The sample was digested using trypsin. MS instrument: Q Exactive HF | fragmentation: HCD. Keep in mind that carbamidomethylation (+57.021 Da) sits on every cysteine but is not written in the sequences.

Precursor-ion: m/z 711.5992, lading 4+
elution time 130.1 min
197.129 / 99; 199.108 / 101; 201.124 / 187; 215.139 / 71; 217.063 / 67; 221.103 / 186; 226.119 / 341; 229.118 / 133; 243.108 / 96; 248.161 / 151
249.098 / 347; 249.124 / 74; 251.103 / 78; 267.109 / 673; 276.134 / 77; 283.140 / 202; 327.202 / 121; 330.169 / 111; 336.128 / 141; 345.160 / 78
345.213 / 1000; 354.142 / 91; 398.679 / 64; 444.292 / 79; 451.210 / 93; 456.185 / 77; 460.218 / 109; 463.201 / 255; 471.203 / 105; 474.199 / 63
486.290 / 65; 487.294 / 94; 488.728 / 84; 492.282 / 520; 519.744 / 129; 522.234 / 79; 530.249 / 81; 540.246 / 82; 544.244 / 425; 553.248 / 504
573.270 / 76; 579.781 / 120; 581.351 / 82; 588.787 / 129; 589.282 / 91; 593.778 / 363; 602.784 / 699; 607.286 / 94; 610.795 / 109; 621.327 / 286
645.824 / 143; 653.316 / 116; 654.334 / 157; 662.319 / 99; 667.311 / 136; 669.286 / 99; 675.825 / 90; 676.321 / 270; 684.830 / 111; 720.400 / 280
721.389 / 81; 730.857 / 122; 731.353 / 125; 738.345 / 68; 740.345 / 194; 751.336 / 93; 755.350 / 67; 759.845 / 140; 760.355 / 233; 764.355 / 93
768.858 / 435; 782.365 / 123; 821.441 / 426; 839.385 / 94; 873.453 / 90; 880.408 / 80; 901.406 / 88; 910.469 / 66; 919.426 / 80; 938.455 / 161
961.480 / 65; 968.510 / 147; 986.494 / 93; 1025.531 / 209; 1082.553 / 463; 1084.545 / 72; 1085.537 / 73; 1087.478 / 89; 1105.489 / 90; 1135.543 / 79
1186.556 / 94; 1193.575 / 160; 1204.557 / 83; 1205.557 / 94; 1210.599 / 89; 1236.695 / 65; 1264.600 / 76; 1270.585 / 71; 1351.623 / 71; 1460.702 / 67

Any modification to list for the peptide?
No, none to report.

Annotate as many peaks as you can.
248.16 y2, 345.21 y3, 492.28 y4, 621.33 y5, 720.40 y6, 821.44 y7, 968.51 y8, 1025.53 y9, 1082.55 y10, 1210.60 y11, 654.33 y12(2+), 267.11 b2, 354.14 b3, 540.25 b5, 669.29 b6, 782.37 b7, 919.43 b8, 460.22 b8(2+), 488.73 b9(2+), 1105.49 b10, 553.25 b10(2+), 1204.56 b11, 602.78 b11(2+), 1351.62 b12, 676.32 b12(2+), 451.21 b12(3+), 740.35 b13(2+), 768.86 b14(2+), 327.20 y3-H2O, 1193.58 y11-NH3, 645.82 y12-NH3(2+), 249.10 b2-H2O, 336.13 b3-H2O, 522.23 b5-H2O, 764.36 b7-H2O, 901.41 b8-H2O, 1087.48 b10-H2O, 544.24 b10-H2O(2+), 1186.56 b11-H2O, 593.78 b11-H2O(2+), 667.31 b12-H2O(2+), 759.85 b14-H2O(2+), 199.11 internal PT, 201.12 internal TV, 226.12 internal PQ, 229.12 internal VE, 243.11 internal QGG, 249.12 internal FT, 276.13 internal FQ, 283.14 internal QGP, 330.17 internal TVE, 1205.56 b11+i

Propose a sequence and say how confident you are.
EHSSVEIHGEVFQGPQGGFTVEFPTK 99%